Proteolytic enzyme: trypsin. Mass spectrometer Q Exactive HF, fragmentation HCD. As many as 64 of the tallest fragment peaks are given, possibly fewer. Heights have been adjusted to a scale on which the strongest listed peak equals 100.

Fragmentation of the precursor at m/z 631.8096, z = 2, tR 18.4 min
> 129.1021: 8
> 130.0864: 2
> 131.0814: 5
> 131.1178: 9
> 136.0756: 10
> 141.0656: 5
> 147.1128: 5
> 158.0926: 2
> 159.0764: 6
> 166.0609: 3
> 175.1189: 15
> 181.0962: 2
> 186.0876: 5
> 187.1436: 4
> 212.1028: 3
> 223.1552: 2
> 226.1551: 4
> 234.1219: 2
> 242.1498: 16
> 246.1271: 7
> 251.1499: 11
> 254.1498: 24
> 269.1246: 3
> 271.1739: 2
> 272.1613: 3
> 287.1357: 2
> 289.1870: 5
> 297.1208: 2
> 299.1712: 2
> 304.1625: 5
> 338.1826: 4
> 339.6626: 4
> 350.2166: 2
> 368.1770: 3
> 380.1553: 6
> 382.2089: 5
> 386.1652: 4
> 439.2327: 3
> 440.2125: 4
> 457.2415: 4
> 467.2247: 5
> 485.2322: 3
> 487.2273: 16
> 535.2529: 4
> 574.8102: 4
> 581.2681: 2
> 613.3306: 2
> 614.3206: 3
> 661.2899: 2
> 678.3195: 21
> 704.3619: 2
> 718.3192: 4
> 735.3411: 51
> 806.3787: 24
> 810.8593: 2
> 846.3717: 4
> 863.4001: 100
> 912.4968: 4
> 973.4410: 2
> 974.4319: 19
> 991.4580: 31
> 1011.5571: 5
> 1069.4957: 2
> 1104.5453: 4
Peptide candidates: {"GTLQGAGPNYER": "confident, 99%"}
Mods: none; Residues whose order the peaks leave open: G1-T2
Assignments: {"y8": 863.4001, "y6": 735.3411, "y9": 991.4580, "b3-H2O": 254.1498, "y7": 806.3787, "y5": 678.3195, "y9-NH3": 974.4319, "internal LQ": 242.1498, "y9-H2O++": 487.2273, "y1": 175.1189, "Imm-Y": 136.0756, "b2": 159.0764, "y2": 304.1625, "internal QG": 186.0876, "b2-H2O": 141.0656, "y3": 467.2247, "b4-H2O": 382.2089, "a2": 131.0814, "y6-NH3": 718.3192, "b5": 457.2415, "y10": 1104.5453, "b5-NH3": 440.2125, "y8-NH3": 846.3717, "internal GPN": 269.1246, "y6++": 368.1770, "internal PN": 212.1028, "b3": 272.1613, "b5-H2O": 439.2327, "y9-H2O": 973.4410, "y5-NH3": 661.2899, "internal LQG": 299.1712, "y4": 581.2681, "y1-NH3": 158.0926, "y2-NH3": 287.1357}